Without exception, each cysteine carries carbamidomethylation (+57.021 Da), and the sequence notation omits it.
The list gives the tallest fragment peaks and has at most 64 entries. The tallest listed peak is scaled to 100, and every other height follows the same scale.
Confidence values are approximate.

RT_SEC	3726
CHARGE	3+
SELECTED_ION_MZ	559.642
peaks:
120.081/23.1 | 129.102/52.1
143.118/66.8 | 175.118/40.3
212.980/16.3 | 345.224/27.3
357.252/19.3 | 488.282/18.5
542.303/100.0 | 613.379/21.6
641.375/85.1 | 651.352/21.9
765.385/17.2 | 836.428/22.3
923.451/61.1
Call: RATAAAVLSANYIAER
Conf.: very high, 99%
Other contenders: none in contention
Molecular formula: C72H121N23O23 | Calculated mass: 1675.9006 Da | Share of listed intensity explained: 65% | Bond coverage: 8 of 15 | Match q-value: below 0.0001 | Order not fixed by the main ion series: R1-A6, I13-E15
Ion assignments: 542.30 (b6), 641.38 (b7), 923.45 (y8), 175.12 (y1), 836.43 (y7), 651.35 (y5), 613.38 (a7), 488.28 (y4), 765.39 (y6)

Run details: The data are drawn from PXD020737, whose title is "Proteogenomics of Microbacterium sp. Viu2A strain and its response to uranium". The sample is from Microbacterium sp. Shotgun proteomics of the bacterium Microbacterium sp. Viu2A exposed to 10 µM uranyl nitrate versus an unexposed control. Cells were sampled 30 min, 4 h and 24 h after exposure, and proteins were identified against a database derived from the strain's complete genome. Conditions of this sample: strain: Viu2A. Digestion: trypsin. The spectra were recorded on Q Exactive HF.